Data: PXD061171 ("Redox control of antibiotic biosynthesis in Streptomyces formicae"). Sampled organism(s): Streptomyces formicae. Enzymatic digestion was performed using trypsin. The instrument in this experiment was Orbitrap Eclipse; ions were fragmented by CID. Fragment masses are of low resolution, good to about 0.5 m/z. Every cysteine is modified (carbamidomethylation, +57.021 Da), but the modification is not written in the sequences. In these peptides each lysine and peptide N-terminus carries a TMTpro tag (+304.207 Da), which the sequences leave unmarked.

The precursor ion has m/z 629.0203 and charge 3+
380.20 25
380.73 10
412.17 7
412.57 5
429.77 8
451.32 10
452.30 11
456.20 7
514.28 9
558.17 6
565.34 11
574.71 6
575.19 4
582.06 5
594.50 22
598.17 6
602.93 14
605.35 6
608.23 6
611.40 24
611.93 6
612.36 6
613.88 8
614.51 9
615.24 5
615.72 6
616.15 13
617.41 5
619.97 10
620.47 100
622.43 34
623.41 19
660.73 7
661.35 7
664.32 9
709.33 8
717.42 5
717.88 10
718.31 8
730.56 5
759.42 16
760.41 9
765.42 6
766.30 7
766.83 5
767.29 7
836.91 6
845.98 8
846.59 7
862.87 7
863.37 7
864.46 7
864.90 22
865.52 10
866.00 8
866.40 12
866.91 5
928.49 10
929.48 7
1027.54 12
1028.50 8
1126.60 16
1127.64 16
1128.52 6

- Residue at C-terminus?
  Lysine, K.

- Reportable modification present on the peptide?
  Nope.

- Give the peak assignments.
  451.32 → y(1)
565.34 → y(2)
622.43 → y(3)
759.42 → y(4)
380.20 → y(4)^2+
429.77 → y(5)^2+
611.40 → y(8)^2+
717.42 → y(10)^2+
452.30 → b(1)
664.32 → b(3)
765.42 → b(4)
928.49 → b(5)
1027.54 → b(6)
514.28 → b(6)^2+
1126.60 → b(7)
718.31 → b(10)^2+
605.35 → y(3)-17
760.41 → y(4) isotope
929.48 → b(5) isotope
1028.50 → b(6) isotope

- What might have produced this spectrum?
  FPDTYVVHGNK - high

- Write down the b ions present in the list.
  b1, b3, b4, b5, b6, b7 and b10.

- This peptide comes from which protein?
  DNA (cytosine-5-)-methyltransferase (KY5_2570, A0A291Q7R6), residues 450 to 460.

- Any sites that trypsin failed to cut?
  None were missed.